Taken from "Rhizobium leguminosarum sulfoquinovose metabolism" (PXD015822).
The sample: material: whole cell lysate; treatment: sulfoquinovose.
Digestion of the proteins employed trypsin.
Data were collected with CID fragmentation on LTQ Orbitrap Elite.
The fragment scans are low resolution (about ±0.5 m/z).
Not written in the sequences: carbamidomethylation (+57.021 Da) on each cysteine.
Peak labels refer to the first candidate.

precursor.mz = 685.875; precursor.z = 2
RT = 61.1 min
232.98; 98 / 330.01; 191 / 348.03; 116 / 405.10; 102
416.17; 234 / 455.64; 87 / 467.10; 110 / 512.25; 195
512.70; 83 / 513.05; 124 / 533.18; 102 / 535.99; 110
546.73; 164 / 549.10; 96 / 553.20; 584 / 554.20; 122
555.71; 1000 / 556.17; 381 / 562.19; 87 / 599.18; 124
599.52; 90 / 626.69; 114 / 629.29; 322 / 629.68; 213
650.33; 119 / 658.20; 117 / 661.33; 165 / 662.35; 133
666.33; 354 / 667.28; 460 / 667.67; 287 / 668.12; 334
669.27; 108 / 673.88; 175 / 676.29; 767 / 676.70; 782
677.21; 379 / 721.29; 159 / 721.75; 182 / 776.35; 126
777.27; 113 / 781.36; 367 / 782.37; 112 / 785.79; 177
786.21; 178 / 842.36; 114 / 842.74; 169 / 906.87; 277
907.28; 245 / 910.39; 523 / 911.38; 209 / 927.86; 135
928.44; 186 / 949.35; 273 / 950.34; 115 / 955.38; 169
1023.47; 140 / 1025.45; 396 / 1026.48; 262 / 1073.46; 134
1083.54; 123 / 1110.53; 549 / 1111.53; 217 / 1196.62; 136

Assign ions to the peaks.
416.17: y3; 553.20: y4; 666.33: y5; 781.36: y6; 910.39: y7; 455.64: y7²⁺; 1023.47: y8; 512.25: y8²⁺; 1110.53: y9; 555.71: y9²⁺; 629.29: y10²⁺; 348.03: b3; 955.38: b8; 1083.54: b9; 1196.62: b10; 330.01: b3-H2O; 676.70: parent-H2O²⁺; 554.20: y4 13C; 782.37: y6 13C; 911.38: y7 13C; 1111.53: y9 13C

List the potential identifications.
IFSIEDIHQIR
Confidence: high

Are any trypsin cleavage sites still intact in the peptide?
It has none.